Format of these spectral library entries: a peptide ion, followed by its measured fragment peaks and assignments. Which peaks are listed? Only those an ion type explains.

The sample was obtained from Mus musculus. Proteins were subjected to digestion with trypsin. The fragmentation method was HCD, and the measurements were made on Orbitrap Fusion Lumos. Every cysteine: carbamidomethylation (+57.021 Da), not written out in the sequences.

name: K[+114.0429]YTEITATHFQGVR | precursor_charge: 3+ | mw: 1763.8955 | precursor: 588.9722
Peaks
mz 175.119 intensity 20 y1
mz 215.138 intensity 31 internal IT
mz 231.096 intensity 25 internal TE
mz 372.202 intensity 23 y6 2+
mz 378.212 intensity 20 a2
mz 459.265 intensity 26 y4
mz 508.767 intensity 26 y9 2+
mz 565.305 intensity 27 y10 2+
mz 583.301 intensity 22 p-NH3 3+
mz 606.335 intensity 55 y5
mz 621.319 intensity 22 y11-NH3 2+
mz 680.352 intensity 100 y12 2+
mz 743.400 intensity 43 y6
mz 761.888 intensity 34 y13 2+
mz 844.446 intensity 47 y7
mz 1016.532 intensity 48 y9
$$$$
Confidence: firm, 99%